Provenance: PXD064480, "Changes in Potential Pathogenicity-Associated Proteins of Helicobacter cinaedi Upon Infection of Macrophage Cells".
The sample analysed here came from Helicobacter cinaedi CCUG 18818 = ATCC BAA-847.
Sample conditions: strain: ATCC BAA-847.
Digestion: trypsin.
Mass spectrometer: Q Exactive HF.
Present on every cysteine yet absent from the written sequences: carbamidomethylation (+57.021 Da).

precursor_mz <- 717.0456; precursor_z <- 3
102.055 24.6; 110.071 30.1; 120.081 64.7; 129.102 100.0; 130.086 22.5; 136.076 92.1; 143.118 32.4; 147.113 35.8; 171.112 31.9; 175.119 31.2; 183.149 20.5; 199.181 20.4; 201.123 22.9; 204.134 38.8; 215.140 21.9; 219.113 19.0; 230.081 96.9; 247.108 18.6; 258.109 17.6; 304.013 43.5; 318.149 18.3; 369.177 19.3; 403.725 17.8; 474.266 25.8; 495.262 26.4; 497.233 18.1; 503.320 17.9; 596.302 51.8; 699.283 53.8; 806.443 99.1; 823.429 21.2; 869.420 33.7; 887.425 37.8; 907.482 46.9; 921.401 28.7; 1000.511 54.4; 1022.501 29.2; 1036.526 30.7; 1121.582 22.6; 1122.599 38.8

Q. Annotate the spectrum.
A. [(129.102, "y1-H2O"), (806.443, "y7"), (120.081, "Imm-F"), (1000.511, "b10"), (596.302, "y5"), (907.482, "y8"), (887.425, "b9"), (147.113, "y1"), (869.420, "b9-H2O"), (143.118, "a2"), (171.112, "b2"), (1036.526, "y9"), (495.262, "y4"), (102.055, "Imm-E"), (130.086, "y1-NH3"), (215.140, "internal TI"), (823.429, "b9-CH4SO"), (318.149, "b3"), (403.725, "y7²⁺")]

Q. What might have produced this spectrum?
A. GLM(ox)AKPDGTIIETPITSNFK
Confidence: 99%
Could also be: nothing close

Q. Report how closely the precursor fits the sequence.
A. Against the calculated m/z of 717.0452, the error is +0.6 ppm.

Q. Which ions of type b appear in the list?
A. b2, b3, b9 and b10.

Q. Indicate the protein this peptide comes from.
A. Multifunctional fusion protein (rpoB, A0ABN0B7Z4), residues 2110 to 2129.